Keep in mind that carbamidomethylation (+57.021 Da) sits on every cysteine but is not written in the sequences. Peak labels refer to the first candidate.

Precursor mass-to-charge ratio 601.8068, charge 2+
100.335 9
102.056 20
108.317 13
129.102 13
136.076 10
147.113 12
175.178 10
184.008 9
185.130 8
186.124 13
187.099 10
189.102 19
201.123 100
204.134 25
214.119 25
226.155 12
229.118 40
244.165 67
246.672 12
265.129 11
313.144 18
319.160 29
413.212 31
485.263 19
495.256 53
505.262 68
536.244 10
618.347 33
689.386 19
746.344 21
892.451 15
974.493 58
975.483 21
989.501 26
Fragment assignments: 102.056 is imm(E); 129.102 is y(1)-H2O; 147.113 is y(1); 185.130 is int AI; 186.124 is y(2)-H2O; 201.123 is a(2); 204.134 is y(2); 229.118 is b(2); 319.160 is y(3); 413.212 is int NNAI; 505.262 is y(5); 618.347 is y(6); 689.386 is y(7); 974.493 is y(10)
Potential peptides: {"VEGNNAISVDGK": "99%"}
Modifications: none; Chemical formula: C49H83N15O20; Monoisotopic mass: 1201.5939 Da; Share of listed intensity explained: 54%

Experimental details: Species sampled: Physcomitrium patens. Conditions of this sample: material: protonema; treatment: low light; mixed genotypes: wild type background (plastid roGFP2 sensor line) and gr1 knockout. Proteins were digested with trypsin. MS2 spectra: HCD, acquired on Q Exactive.